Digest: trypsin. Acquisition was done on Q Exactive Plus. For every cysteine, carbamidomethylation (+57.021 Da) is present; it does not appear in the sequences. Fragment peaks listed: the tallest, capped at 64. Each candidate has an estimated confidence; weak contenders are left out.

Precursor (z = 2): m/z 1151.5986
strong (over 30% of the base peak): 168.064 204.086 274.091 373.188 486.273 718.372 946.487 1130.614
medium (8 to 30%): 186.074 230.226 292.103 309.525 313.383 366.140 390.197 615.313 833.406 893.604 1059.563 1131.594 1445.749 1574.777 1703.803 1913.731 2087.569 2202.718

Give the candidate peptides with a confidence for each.
LMQLLEEDTVAILDSQLNEK, probability 99%

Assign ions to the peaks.
373.188 is b3, 390.197 is y3, 486.273 is b4, 718.372 is y6, 833.406 is y7, 946.487 is y8, 1059.563 is y9, 1130.614 is y10, 1445.749 is y13, 1574.777 is y14, 1703.803 is y15

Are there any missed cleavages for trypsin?
It has none.

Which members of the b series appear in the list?
b3 and b4.

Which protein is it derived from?
Nucleoside-triphosphatase 1 (NTP3, Q27893), residues 152 to 171.